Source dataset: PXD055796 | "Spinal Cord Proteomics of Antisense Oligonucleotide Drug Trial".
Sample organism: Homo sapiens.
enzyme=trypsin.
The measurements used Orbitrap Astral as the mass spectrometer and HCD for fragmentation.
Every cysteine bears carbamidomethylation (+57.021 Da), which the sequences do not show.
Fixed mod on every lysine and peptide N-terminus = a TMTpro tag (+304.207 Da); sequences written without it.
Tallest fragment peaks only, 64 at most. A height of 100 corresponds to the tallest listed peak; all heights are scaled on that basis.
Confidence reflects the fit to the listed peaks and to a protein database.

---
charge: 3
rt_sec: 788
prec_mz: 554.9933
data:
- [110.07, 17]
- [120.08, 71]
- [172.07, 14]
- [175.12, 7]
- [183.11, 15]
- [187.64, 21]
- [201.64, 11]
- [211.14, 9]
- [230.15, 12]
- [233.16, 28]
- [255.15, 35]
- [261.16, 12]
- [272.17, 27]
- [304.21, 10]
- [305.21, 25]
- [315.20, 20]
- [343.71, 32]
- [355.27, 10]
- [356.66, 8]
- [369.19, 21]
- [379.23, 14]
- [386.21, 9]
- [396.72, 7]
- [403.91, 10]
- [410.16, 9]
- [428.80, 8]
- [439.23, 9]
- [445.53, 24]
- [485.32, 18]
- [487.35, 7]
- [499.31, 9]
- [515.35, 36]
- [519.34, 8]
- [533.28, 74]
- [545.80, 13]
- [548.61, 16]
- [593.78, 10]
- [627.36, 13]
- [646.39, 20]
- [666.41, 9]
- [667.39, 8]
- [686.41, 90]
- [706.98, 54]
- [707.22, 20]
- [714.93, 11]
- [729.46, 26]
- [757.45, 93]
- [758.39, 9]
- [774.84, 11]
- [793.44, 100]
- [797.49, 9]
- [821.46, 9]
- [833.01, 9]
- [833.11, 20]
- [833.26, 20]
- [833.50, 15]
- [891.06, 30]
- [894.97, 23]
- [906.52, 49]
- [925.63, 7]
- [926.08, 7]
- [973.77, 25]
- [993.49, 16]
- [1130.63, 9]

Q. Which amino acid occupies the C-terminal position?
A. R, that is, arginine.

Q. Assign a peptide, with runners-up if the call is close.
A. PINGAIFIFNPR (99%)

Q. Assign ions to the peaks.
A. 120.08 is imm F, 172.07 is internal NG, 175.12 is y1, 233.16 is internal IF-CO, 255.15 is y2-NH3, 261.16 is internal IF, 272.17 is y2, 305.21 is tag ion, 369.19 is y3-NH3, 386.21 is y3, 487.35 is a2, 515.35 is b2, 533.28 is y4, 686.41 is b4, 729.46 is a5, 757.45 is b5, 793.44 is y6, 906.52 is y7

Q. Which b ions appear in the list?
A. b2, b4 and b5.